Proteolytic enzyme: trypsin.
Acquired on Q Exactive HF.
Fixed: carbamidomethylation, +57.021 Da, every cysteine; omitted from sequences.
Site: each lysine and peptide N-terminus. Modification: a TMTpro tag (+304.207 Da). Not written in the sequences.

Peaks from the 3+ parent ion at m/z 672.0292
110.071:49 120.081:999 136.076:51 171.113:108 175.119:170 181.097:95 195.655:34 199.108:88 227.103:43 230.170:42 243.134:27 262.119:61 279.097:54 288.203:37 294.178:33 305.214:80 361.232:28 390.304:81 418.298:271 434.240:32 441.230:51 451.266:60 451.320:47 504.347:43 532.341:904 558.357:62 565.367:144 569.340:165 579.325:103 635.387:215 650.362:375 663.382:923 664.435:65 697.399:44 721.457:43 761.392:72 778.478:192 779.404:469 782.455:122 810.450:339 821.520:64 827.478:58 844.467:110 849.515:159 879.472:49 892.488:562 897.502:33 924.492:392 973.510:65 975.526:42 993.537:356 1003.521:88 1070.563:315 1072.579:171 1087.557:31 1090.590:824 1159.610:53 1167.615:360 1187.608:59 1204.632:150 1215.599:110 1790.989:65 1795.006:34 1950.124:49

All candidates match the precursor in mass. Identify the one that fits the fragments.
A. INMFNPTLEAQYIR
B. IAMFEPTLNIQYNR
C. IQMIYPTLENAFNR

Answer: A
Looking at matched b and y ions, we get 15 for A, 3 for B and 2 for C.

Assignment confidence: secure, 99%
Assigned peaks: {"120.081": "imm(F)", "136.076": "imm(Y)", "171.113": "internal PT-CO", "175.119": "y1+", "181.097": "internal PT-H2O", "199.108": "internal PT", "243.134": "internal LE", "262.119": "internal FN", "288.203": "y2+", "305.214": "tag ion", "390.304": "a1+", "418.298": "b1+", "434.240": "y3-NH3+", "451.266": "y3+", "504.347": "a2+", "532.341": "b2+", "579.325": "y4+", "635.387": "a3+", "650.362": "y5+", "663.382": "b3+", "761.392": "y6-H2O+", "779.404": "y6+", "782.455": "a4+", "810.450": "b4+", "892.488": "y7+", "924.492": "b5+", "975.526": "y8-H2O+", "993.537": "y8+", "1072.579": "y9-H2O+", "1090.590": "y9+", "1187.608": "y10-NH3+", "1204.632": "y10+"}